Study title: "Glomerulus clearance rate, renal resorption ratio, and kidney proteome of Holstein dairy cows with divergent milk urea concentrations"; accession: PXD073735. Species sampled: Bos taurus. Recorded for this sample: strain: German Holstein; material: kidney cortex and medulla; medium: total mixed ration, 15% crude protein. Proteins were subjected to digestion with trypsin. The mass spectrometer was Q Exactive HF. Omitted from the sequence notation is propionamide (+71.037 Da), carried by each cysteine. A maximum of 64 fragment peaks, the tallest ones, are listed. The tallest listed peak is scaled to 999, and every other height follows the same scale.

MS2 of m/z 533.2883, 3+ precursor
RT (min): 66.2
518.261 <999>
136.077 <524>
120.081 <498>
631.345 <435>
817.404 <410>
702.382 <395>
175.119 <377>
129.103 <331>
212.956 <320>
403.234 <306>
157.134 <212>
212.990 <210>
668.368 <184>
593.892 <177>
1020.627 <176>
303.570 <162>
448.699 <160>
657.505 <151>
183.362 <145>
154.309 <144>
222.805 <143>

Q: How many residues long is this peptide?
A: 15 residues.

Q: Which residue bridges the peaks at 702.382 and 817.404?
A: The gap equals 115.022 and corresponds to aspartate (D), which has a residue mass of 115.027.

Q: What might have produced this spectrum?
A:
1. QLAQLGGLDAIDVER (99%)

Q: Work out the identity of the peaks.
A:
- y1, 175.119
- y3, 403.234
- y4, 518.261
- y5, 631.345
- b7, 668.368
- y6, 702.382
- y7, 817.404

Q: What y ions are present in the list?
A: y1, y3, y4, y5, y6 and y7.

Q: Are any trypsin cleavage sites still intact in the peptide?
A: None.

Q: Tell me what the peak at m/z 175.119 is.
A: m/z 175.119 represents y1, namely the last residue (R), charge 1+.

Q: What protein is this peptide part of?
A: ADP-ribosylhydrolase ARH1 (ADPRH, Q32KR8), residues 41 to 55 (other genes whose proteins hold it: 1).